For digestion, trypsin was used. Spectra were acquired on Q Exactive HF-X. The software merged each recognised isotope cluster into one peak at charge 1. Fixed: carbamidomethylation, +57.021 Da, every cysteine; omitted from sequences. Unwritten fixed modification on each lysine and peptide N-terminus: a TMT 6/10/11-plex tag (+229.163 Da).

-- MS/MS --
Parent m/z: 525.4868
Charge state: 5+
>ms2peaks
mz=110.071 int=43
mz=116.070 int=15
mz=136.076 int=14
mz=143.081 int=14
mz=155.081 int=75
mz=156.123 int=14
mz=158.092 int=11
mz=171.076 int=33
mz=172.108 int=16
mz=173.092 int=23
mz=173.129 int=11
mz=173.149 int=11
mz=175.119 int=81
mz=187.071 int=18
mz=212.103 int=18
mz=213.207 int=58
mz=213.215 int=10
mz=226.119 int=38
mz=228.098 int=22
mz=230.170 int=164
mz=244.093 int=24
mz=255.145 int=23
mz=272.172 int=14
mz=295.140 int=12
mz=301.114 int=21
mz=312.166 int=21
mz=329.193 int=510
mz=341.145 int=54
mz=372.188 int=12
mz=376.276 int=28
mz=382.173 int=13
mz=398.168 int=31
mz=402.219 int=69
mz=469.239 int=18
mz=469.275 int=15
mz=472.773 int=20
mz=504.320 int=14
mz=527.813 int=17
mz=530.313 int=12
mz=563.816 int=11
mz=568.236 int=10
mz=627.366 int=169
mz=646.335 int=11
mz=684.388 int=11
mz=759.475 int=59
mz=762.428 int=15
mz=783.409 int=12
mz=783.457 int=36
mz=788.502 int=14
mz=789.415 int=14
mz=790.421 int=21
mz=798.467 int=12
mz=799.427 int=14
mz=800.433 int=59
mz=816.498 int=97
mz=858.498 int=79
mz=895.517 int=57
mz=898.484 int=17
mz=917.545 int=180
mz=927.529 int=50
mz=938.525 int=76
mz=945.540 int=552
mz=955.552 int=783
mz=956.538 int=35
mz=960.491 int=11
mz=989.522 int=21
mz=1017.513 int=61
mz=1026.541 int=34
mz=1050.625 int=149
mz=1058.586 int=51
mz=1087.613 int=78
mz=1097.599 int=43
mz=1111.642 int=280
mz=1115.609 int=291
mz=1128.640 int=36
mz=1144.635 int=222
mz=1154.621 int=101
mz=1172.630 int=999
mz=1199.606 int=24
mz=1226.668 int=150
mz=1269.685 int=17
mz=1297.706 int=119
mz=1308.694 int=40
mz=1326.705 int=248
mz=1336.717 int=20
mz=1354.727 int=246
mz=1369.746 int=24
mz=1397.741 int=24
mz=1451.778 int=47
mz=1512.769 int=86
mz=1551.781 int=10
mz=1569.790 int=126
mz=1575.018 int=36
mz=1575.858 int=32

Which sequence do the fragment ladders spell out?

The precursor sits at m/z 525.4868 with charge 5+, so the neutral mass is 2622.398 Da.

In the y series, reading runs from the C-terminus and begins at water plus a proton (19.018):
y1 175.119: +156.101 = R
y2 272.172: +97.053 = P
y3 329.193: +57.021 = G
y? 858.498: +529.305 = an unassigned stretch
y? 955.552: +97.054 = P
y? 1111.642: +156.090 = a mass that would fit R, or G + V
y? 1226.668: +115.026 = D
y? 1297.706: +71.038 = A
y? 1354.727: +57.021 = G
y? 1451.778: +97.051 = P
The gap from the last y ion to the whole peptide (MH+) is 1171.63, which corresponds to an unassigned stretch

b series read N-terminus first; origin at a proton (1.007):
b2 402.219: +401.212 = a mass that would fit D + G, after taking off the terminal +229.16
b3 759.475: +357.256 = K(+229.16)
b4 816.498: +57.023 = G
b5 945.540: +129.042 = E
b6 1058.586: +113.046 = P(+15.99)
b7 1115.609: +57.023 = G
b8 1172.630: +57.021 = G
b9 1269.685: +97.055 = P
b10 1326.705: +57.020 = G
b11 1397.741: +71.036 = A
b12 1512.769: +115.028 = D
b13 1569.790: +57.021 = G

Between the cleavages of b 1569.790 and y 955.552, by the precursor mass: 99.07 = V

These singly charged ions give only part of the sequence: {401.212}KGEP(ox)GGPGADGVP{529.305}GPR.

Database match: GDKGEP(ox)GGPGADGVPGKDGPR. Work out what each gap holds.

401.212: (tmt)-GD, 401.211 by calculation
529.305: GK(tmt)D, 529.306 by calculation
The peptide's calculated mass is 2622.397 Da.

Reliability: 0.90
Peak annotations:
1172.630 → b8
955.552 → y7
945.540 → b5
329.193 → y3
1115.609 → b7
1111.642 → y9
1326.705 → b10
1354.727 → y12
1144.635 → a8
917.545 → a5
627.366 → internal-PGKD
230.170 → intact tag
1226.668 → y10
1569.790 → b13
1297.706 → y11
1154.621 → b8-H2O
816.498 → b4
1512.769 → b12
175.119 → y1
858.498 → y6
1087.613 → a7
938.525 → y7-NH3
155.081 → internal-GP
402.219 → b2
759.475 → b3
341.145 → internal-PGAD
1058.586 → b6
927.529 → b5-H2O
1451.778 → y13
1097.599 → b7-H2O
1308.694 → b10-H2O
226.119 → internal-PGA
171.076 → internal-P(ox)G
398.168 → internal-PGADG
244.093 → internal-GAD
1369.746 → a11
1397.741 → b11
255.145 → y2-NH3
228.098 → internal-P(ox)GG
312.166 → y3-NH3
301.114 → internal-GADG
1336.717 → y12-H2O
187.071 → internal-GE
212.103 → internal-GGP
1269.685 → b9
527.813 → y8^2
469.275 → y7-H2O^2
788.502 → a4
272.172 → y2
143.081 → internal-P(ox)G-CO
382.173 → internal-P(ox)GGPG
783.409 → y15^2
530.313 → internal-DKG
158.092 → y1-NH3
684.388 → internal-PGKDG
1551.781 → b13-H2O